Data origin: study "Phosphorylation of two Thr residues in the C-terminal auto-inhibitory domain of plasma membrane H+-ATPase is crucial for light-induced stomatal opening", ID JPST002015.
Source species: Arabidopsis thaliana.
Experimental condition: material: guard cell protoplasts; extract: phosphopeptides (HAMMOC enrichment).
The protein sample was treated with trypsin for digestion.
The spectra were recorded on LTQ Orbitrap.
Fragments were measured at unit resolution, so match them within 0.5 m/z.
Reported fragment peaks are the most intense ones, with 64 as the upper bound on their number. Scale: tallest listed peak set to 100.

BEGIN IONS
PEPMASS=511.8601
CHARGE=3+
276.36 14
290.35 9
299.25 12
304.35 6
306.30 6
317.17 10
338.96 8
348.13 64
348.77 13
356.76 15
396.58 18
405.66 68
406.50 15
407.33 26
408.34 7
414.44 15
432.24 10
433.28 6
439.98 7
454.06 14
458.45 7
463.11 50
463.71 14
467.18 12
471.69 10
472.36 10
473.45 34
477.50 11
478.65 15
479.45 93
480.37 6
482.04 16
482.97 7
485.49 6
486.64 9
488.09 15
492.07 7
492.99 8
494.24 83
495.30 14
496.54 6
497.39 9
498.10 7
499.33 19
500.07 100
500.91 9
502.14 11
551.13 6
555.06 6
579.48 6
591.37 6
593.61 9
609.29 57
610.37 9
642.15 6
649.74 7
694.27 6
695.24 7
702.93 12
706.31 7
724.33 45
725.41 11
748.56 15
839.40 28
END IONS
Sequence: HKS(ph)FDDDDSTMR (confidence 99%)
Modifications: phosphorylation on S3 | Chemical formula: C58H89N18O27PS | Monoisotopic mass: 1532.5603 Da | Mass error: -1.2 ppm | Cleavages seen: 6 of 11 | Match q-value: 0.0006 | Precursor neutral mass: 1532.558 Da | Order not fixed by the main ion series: H1-D5, M11-R12
Labelled peaks: y2 at 306.30, y3 at 407.33, y4 at 494.24, y5 at 609.29, y6 at 724.33, y7 at 839.40, b5 at 695.24, b5 2+ at 348.13, b6 2+ at 405.66, b7 2+ at 463.11, y5-H2O at 591.37, y6-H2O at 706.31, y11-H3PO4 2+ at 649.74, b5-H3PO4 2+ at 299.25, b6-H3PO4 2+ at 356.76, b7-H3PO4 2+ at 414.44, b8-H3PO4 2+ at 471.69, precursor-H3PO4 3+ at 479.45, y3 13C at 408.34, y4 13C at 495.30, y5 13C at 610.37, y6 13C at 725.41